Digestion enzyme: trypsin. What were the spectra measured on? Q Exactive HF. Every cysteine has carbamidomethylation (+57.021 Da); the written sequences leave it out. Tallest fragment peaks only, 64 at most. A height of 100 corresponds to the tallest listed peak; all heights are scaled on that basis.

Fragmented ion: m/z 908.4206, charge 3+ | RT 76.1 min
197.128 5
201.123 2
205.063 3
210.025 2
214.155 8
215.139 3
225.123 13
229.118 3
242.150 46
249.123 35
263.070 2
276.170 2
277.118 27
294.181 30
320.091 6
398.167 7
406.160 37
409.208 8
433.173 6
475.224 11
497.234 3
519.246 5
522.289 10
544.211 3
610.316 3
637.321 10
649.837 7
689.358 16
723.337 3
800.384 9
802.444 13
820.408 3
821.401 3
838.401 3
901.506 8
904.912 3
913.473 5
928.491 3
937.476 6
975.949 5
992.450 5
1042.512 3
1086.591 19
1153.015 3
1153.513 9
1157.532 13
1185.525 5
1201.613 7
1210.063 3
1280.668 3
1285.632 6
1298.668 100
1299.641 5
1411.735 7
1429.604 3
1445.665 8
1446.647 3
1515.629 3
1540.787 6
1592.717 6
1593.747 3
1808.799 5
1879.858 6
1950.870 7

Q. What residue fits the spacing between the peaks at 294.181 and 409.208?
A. The interval measures 115.027 and matches aspartate (D), residue mass 115.027.

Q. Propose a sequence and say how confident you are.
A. IQIGM(+15.99)DVAASEFCKDELYDLDFK [0.99]

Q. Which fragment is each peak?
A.
242.150  b(2)
294.181  y(2)
225.123  b(2)-NH3
1157.532  y(9)
522.289  y(4)
637.321  y(5)
800.384  y(6)
214.155  a(2)
409.208  y(3)
1445.665  y(11)
1950.870  y(16)
320.091  int(GM(+15.99)D)
433.173  int(IGM(+15.99)D)
1592.717  y(12)
1285.632  y(10)
1879.858  y(15)
1808.799  y(14)
913.473  y(7)
975.949  y(16)^2
1042.512  y(8)
723.337  y(11)^2
610.316  b(6)-CH4SO
904.912  y(14)^2
276.170  y(2)-H2O

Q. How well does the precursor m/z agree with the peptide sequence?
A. theoretical_mz=908.4242; error=-3.9 ppm.

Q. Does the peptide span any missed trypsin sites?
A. Yes, 1: after K14.